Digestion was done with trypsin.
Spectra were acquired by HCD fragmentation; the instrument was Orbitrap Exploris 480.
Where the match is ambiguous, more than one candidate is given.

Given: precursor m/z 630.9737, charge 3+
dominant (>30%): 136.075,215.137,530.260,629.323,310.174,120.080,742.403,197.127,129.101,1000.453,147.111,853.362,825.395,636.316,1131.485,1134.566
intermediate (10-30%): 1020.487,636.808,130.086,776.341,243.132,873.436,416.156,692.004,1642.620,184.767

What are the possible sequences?
ELVDYHNFMLVGYYK, 99%

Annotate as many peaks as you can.
y_1: 147.111
y_2: 310.174
y_4: 530.260
y_5: 629.323
y_6: 742.403
y_7: 873.436
y_9: 1134.566
y_10++: 636.316
b_2: 243.132
y_1-H2O: 129.101
y_1-NH3: 130.086
b_7-H2O: 853.362
b_8-H2O: 1000.453
b_9-H2O: 1131.485
a_2: 215.137
int(DYH): 416.156
imm F: 120.080
imm Y: 136.075